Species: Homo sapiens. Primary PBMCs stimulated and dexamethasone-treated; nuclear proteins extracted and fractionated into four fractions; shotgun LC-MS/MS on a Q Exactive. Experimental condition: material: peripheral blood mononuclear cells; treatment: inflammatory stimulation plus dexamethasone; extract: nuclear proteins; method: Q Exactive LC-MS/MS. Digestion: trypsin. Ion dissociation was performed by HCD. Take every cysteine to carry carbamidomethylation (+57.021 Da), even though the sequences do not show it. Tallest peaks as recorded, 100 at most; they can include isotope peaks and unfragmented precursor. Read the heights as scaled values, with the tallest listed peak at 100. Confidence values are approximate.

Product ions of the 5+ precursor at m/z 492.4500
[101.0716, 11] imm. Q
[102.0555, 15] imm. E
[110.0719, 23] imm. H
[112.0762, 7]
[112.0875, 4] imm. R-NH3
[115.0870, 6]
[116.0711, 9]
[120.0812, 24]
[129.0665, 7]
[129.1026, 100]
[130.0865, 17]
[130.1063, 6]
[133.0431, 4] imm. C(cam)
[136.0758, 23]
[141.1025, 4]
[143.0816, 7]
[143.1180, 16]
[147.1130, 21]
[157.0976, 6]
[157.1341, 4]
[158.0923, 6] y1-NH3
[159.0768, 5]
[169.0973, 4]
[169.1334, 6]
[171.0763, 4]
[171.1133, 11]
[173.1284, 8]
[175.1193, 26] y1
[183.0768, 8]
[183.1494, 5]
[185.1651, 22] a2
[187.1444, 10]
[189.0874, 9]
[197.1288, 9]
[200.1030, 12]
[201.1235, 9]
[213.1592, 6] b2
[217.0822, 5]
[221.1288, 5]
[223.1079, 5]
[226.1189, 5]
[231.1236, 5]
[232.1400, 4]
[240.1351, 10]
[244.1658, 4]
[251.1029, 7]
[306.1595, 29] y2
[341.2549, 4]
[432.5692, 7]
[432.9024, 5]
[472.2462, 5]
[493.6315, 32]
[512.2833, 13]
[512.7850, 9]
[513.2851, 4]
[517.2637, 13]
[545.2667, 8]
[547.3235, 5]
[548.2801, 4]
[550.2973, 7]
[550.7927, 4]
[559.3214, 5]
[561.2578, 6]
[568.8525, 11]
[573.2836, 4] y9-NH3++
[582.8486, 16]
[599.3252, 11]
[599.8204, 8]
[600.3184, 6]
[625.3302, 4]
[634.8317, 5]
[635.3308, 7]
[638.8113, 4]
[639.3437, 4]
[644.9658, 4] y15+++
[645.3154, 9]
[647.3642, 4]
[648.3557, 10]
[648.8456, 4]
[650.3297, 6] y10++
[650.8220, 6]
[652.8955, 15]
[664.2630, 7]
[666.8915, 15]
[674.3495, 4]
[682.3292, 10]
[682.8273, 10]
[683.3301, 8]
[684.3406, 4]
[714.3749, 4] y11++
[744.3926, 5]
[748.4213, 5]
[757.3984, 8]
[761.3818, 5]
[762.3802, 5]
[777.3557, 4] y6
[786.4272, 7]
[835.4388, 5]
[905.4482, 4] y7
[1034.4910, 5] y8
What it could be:
* VIAQLSECEKHKEKINEDMR selected as M+1: 0.90
Mods: only the fixed ones
Explained intensity: 19%
Bond coverage: 9 of 19
From protein: DNA repair protein RAD50 (RAD50, Q92878)
Residues: 983-1002
Order not shown by the fragments: V1-I2, A3-L5, S6-E9, H11-K12, I15-D18